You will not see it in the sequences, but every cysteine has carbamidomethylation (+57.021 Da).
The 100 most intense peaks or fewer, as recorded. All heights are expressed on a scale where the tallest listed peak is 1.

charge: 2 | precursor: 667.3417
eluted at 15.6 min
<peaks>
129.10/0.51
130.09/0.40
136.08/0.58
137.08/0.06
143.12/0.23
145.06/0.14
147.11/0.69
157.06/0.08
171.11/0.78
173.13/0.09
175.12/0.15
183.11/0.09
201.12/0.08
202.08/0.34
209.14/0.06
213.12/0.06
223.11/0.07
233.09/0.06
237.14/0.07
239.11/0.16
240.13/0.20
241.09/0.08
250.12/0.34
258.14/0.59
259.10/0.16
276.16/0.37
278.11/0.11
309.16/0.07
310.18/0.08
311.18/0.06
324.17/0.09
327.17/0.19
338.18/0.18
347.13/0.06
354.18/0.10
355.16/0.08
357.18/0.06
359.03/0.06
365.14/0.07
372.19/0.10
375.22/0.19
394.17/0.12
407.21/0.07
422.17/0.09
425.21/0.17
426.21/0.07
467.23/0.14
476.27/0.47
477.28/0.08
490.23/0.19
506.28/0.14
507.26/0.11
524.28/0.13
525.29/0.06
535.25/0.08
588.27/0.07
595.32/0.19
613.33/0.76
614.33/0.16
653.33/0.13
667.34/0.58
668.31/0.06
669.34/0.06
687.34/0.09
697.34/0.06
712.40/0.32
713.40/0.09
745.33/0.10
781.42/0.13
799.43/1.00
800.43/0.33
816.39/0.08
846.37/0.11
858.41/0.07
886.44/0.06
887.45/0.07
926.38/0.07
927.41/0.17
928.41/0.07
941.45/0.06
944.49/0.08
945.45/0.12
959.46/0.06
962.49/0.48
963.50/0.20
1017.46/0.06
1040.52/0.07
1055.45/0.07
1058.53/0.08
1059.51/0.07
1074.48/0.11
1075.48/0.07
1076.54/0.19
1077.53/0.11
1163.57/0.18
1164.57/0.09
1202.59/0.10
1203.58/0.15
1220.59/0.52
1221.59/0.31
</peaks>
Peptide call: IGSNYSVHTVEK [very strong]
Mods: none
Chemical formula: C58H92N16O20
Calculated monoisotopic mass: 1332.6674 Da
Matched intensity: 81%
Backbone bonds with an ion: 11 of 11
Neutral mass: 1332.669 Da
Order taken from the database: none
What each peak is: 129.10 y1-H2O, 130.09 y1-NH3, 136.08 immonium Y, 137.08 immonium Y 13C, 143.12 a2, 145.06 int GS, 147.11 y1, 171.11 b2, 173.13 int TV-CO, 183.11 int TV-H2O, 201.12 int TV, 202.08 int SN, 209.14 int VH-CO, 237.14 int VH, 239.11 int HT, 240.13 b3-H2O, 241.09 int GSN-H2O, 250.12 int NY-CO, 258.14 b3, 259.10 int GSN, 276.16 y2, 278.11 int NY, 324.17 int SVH, 338.18 int VHT, 347.13 int SNY-H2O, 354.18 b4-H2O, 355.16 b4-NH3, 365.14 int SNY, 372.19 b4, 375.22 y3, 422.17 int GSNY, 425.21 int SVHT, 467.23 int HTVE, 476.27 y4, 477.28 y4 13C, 535.25 b5, 595.32 y5-H2O, 613.33 y5, 614.33 y5 13C, 667.34 prec++, 712.40 y6, 713.40 y6 13C, 781.42 y7-H2O, 799.43 y7, 800.43 y7 13C, 858.41 b8, 941.45 b9-H2O, 944.49 y8-H2O, 959.46 b9, 962.49 y8, 963.50 y8 13C, 1040.52 b10-H2O, 1058.53 b10, 1059.51 y9-NH3, 1076.54 y9, 1077.53 y9 13C, 1163.57 y10, 1164.57 y10 13C, 1202.59 y11-H2O, 1203.58 y11-NH3, 1220.59 y11, 1221.59 y11 13C

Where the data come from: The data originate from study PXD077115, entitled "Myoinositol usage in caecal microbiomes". Biological source: Gallus gallus. Sample conditions: material: enrichment culture cell pellet from caecal digesta; treatment: 13C-labelled myo-inositol, 1 mM; dose: 1 mM; time: 8 hour incubation; medium: anaerobic minimal medium, 39 °C. Protease: trypsin. Measured on Q Exactive HF (HCD).